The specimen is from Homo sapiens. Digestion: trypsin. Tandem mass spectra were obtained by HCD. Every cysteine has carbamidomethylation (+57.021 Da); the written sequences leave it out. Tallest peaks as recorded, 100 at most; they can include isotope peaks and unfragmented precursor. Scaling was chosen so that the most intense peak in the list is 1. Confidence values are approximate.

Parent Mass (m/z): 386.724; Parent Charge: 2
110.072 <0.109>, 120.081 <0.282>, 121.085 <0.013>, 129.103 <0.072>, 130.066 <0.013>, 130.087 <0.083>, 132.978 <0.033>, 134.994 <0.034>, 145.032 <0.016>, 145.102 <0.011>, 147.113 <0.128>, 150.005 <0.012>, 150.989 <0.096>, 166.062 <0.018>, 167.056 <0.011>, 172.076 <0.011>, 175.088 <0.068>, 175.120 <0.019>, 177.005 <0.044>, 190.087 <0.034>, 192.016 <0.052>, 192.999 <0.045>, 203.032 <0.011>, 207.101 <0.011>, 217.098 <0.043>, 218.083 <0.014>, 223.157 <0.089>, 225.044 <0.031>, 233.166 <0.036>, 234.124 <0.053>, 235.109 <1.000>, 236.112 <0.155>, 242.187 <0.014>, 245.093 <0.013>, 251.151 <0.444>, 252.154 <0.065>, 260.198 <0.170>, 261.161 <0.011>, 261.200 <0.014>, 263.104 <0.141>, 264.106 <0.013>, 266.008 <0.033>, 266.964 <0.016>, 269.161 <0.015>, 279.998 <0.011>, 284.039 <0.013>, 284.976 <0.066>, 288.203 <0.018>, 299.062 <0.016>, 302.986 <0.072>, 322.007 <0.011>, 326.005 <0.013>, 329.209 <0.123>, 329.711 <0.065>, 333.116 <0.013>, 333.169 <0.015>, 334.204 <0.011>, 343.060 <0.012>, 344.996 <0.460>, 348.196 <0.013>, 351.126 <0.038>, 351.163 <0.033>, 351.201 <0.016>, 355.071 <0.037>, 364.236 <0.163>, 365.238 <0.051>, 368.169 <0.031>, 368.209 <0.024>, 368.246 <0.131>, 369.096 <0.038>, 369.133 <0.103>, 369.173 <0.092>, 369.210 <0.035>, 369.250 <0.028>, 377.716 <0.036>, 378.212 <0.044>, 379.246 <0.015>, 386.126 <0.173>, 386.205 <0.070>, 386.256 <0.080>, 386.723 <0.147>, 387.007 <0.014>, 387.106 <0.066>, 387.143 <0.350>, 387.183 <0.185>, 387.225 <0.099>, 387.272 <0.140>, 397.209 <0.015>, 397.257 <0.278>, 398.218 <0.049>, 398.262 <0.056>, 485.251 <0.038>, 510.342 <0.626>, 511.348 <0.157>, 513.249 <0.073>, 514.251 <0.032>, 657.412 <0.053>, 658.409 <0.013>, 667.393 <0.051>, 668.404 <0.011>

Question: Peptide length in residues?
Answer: 6 amino acid residues.

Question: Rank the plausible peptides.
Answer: DFLHIK
Posterior probability: 95%
Also possible: nothing close

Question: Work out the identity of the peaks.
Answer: 235.11 = a2 | 510.34 = y4 | 251.15 = int LH | 120.08 = F immonium | 397.26 = y3 | 260.20 = y2 | 364.24 = int LHI | 511.35 = y4 iso1 | 236.11 = a2 iso1 | 386.72 = precursor^2 | 263.10 = b2 | 147.11 = y1 | 329.21 = y5^2 | 110.07 = H immonium | 223.16 = int LH-CO | 130.09 = y1-NH3 | 513.25 = b4 | 129.10 = y1-H2O | 329.71 = y5^2 iso1 | 252.15 = int LH iso1 | 398.26 = y3 iso1 | 657.41 = y5 | 365.24 = int LHI iso1 | 398.22 = int FLH | 378.21 = precursor-NH3^2 | 485.25 = a4 | 233.17 = int FL-CO | 377.72 = precursor-H2O^2 | 514.25 = b4 iso1 | 379.25 = y3-H2O | 242.19 = y2-H2O | 261.20 = y2 iso1 | 121.09 = F immonium iso1 | 264.11 = b2 iso1 | 348.20 = a3 | 245.09 = b2-H2O | 261.16 = int FL